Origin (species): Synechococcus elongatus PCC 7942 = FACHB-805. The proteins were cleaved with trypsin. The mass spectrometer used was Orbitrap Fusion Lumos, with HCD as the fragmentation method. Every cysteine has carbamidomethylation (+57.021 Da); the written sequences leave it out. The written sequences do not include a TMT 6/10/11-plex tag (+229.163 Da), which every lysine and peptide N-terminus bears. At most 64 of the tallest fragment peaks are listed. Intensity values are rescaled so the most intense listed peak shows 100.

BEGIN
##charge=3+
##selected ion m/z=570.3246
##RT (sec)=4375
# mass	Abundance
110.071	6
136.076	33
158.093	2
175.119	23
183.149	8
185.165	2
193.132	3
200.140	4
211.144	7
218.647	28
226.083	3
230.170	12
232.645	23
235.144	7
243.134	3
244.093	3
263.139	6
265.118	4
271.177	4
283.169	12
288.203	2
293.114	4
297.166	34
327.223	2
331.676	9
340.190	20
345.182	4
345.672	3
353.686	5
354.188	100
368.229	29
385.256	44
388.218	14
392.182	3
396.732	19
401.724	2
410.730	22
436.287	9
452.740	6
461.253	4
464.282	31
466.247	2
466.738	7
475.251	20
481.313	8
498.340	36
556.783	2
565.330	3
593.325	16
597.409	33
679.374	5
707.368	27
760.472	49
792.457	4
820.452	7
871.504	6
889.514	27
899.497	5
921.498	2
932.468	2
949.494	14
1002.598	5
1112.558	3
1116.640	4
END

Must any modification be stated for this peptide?
No.

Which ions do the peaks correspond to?
354.188 = b4++, 760.472 = y6, 385.256 = y3, 498.340 = y4, 297.166 = b3++, 597.409 = y5, 136.076 = immonium Y, 464.282 = b2, 368.229 = y3-NH3, 707.368 = b4, 889.514 = y7, 232.645 = b2++, 175.119 = y1, 410.730 = b5++, 475.251 = b6++, 593.325 = b3, 949.494 = b6, 230.170 = cleaved tag, 436.287 = a2, 481.313 = y4-NH3, 183.149 = int LP-CO, 211.144 = int LP, 466.738 = b6-NH3++, 235.144 = int YV-CO, 820.452 = b5, 871.504 = y7-H2O, 263.139 = int YV, 110.071 = immonium H, 1002.598 = y8, 679.374 = a4, 1116.640 = y9, 792.457 = a5, 293.114 = int EY, 271.177 = y2-NH3, 345.182 = b4-H2O++, 265.118 = int EY-CO, 345.672 = b4-NH3++, 193.132 = y3++, 565.330 = a3, 244.093 = int EN, 1112.558 = b7, 392.182 = int EYV, 243.134 = int LE, 226.083 = int EN-H2O, 921.498 = a6, 288.203 = y2, 556.783 = b7++, 932.468 = b6-NH3, 158.093 = y1-NH3, 466.247 = b6-H2O++, 327.223 = b1, 401.724 = b5-H2O++

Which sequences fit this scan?
- PHENLEYVLPIR: 99%

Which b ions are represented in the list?
b1, b2, b3, b4, b5, b6 and b7.